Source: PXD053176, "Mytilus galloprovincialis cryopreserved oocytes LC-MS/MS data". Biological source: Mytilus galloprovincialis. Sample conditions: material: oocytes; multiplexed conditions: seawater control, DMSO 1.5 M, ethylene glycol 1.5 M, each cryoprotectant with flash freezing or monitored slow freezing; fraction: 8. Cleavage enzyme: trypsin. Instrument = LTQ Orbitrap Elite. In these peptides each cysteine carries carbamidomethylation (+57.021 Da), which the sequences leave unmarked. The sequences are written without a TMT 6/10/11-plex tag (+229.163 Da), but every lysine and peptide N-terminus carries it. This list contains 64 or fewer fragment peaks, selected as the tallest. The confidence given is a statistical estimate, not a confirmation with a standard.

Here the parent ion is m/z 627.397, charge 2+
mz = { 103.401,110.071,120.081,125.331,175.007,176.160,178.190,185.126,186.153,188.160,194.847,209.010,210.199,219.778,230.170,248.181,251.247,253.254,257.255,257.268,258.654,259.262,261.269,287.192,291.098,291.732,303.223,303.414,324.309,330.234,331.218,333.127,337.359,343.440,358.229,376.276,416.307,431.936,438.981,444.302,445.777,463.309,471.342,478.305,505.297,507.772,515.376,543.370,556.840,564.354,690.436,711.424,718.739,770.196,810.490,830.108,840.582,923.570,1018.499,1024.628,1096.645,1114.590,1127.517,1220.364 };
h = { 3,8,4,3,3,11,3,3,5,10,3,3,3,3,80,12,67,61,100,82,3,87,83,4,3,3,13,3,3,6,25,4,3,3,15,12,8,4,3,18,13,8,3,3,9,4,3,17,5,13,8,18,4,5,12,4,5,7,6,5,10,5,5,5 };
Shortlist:
1. TIVFTSK - confident, 99%
Monoisotopic mass: 1252.7797 Da | Matched intensity: 26% | Order taken from the database: none
Interpreted peaks:
immonium F	120.081
intact tag	230.170
a1	303.223
b1	331.218
y1	376.276
a2	416.307
b2	444.302
y2	463.309
a3	515.376
b3	543.370
y3	564.354
b4	690.436
y4	711.424
y5	810.490
y6	923.570